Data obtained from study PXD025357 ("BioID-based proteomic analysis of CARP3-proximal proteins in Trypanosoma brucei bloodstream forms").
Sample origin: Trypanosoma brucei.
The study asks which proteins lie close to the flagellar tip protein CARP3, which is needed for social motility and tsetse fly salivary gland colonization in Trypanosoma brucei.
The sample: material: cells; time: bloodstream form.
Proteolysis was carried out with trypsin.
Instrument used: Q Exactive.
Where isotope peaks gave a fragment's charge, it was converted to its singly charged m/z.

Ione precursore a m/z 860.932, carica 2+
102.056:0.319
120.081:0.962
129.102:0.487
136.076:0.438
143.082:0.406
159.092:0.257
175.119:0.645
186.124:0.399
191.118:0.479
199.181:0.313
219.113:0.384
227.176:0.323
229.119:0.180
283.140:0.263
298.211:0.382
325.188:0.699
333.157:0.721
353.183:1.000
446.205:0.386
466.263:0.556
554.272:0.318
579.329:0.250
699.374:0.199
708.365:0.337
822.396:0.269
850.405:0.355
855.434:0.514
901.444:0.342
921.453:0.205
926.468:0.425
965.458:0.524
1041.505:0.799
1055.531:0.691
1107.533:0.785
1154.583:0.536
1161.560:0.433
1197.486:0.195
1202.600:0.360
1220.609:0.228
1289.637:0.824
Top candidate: AFNVSFGDALFYELK 0.90
Mods: none
Chemical formula: C83H117N17O23
Calculated monoisotopic mass: 1719.8508 Da
Bond coverage: 6 of 14
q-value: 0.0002
From protein: Short-chain dehydrogenase, putative (Tb05.30H13.140, Q57VE2)
Residues the ladder does not order: A1-F2, G7-L10, F11-K15
Fragment matches:
102.06  imm. E
120.08  imm. F
129.10  y1-H2O
136.08  imm. Y
191.12  a2
219.11  b2
333.16  b3
699.37  y5
1055.53  y9
1202.60  y10
1289.64  y11